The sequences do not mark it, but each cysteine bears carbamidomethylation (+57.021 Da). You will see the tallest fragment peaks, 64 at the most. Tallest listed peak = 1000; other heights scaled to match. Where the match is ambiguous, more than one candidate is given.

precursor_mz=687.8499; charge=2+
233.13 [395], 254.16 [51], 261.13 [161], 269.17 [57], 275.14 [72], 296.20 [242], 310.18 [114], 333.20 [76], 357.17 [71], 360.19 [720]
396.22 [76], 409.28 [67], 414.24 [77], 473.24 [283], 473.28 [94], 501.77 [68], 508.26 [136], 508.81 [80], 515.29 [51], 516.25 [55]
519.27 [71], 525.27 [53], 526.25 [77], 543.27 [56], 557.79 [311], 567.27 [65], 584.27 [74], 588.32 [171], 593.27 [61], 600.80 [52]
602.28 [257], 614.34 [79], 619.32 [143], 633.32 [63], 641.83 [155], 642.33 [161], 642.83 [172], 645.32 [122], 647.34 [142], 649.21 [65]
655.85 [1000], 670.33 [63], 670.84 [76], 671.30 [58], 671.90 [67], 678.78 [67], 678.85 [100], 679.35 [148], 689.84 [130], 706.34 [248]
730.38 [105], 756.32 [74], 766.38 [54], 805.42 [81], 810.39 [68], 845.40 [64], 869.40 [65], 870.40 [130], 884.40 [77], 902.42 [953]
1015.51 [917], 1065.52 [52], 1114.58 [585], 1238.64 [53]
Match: M[Oxidation]IVLGDKEYYK
ID confidence: firm
Modified residues: oxidation on M1
Chemical formula: C63H99N13O19S
Mass error: -3.5 ppm
Intensity explained: 68%
Source protein: Xylose isomerase (xylA, A0A444VT62)
Location: 1-11
Observed mass: 1373.685 Da
Residues the ladder does not order: Y10-K11
Explained peaks:
- 655.85: precursor-64(2+)
- 902.42: y7
- 1015.51: y8
- 360.19: b3
- 1114.58: y9
- 233.13: a2
- 557.79: y9(2+)
- 473.24: y3
- 602.28: y4
- 296.20: b3-64
- 261.13: b2
- 679.35: precursor-17(2+)
- 508.26: y8(2+)
- 645.32: b6
- 310.18: y2
- 730.38: y5
- 678.85: precursor-18(2+)
- 473.28: b4
- 614.34: y10(2+)
- 414.24: internal-LGDK
- 884.40: y7-18
- 584.27: y4-18
- 357.17: y5-17(2+)
- 409.28: b4-64
- 845.40: y6
- 1065.52: b9

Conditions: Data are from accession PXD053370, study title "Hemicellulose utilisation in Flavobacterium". Organism(s): Flavobacterium sp. F52. Experimental condition: strain: DSM2064 (UW101); material: whole cells; medium: minimal A medium with xyloglucan. Enzyme: trypsin. The spectra were recorded on Orbitrap Fusion.